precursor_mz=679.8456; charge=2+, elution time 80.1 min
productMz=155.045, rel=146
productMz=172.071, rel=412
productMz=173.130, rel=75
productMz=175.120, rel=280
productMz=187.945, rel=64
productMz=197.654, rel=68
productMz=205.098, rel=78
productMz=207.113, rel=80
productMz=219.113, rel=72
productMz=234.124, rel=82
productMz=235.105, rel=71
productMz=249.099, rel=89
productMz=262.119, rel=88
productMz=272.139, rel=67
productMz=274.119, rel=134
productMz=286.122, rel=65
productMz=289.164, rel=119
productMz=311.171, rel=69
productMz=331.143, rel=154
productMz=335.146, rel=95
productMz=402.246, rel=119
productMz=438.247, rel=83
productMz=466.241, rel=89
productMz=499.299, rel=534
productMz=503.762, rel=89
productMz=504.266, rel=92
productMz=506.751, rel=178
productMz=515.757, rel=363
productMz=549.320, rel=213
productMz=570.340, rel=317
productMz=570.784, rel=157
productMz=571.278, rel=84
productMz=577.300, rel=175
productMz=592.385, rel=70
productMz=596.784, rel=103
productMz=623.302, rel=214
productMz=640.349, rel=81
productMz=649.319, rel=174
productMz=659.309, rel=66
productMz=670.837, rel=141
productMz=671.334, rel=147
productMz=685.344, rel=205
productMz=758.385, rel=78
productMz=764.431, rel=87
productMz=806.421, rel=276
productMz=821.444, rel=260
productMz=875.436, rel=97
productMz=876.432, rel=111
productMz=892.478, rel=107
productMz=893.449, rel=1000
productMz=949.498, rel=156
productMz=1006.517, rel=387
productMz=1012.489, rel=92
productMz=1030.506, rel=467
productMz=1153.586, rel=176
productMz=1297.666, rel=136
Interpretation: ISQHSQEFINR
Chance of being right: 99%
PTMs: none; Calculated monoisotopic mass: 1357.6739 Da; Precursor mass error: +2.0 ppm; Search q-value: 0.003; From protein: tRNA methyltransferase 10 homolog C (TRMT10C, Q7L0Y3); Location: 387-397; Peptide ends: one end was not made by the enzyme
What each peak is: y1 at 175.12, y2 at 289.16, y3 at 402.25, y4 at 549.32, y6 at 806.42, y7 at 893.45, y8 at 1030.51, y8²⁺ at 515.76, y10²⁺ at 623.30, b4 at 466.24, y2-NH3 at 272.14, y7-H2O at 875.44, y7-NH3 at 876.43, y8-H2O at 1012.49, y8-H2O²⁺ at 506.75, y9-H2O²⁺ at 570.78, y9-NH3²⁺ at 571.28, b3-H2O at 311.17, a2 at 173.13, a4 at 438.25, precursor-H2O²⁺ at 670.84, precursor-NH3²⁺ at 671.33

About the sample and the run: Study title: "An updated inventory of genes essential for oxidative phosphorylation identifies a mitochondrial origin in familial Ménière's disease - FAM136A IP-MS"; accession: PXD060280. organism=Homo sapiens. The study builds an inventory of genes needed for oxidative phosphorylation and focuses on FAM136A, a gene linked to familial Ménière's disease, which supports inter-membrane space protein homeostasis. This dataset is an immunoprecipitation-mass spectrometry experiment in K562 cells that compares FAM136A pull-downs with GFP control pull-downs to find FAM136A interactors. Digestion was done with trypsin. Fragment spectra were generated by HCD and measured on Orbitrap Exploris 480.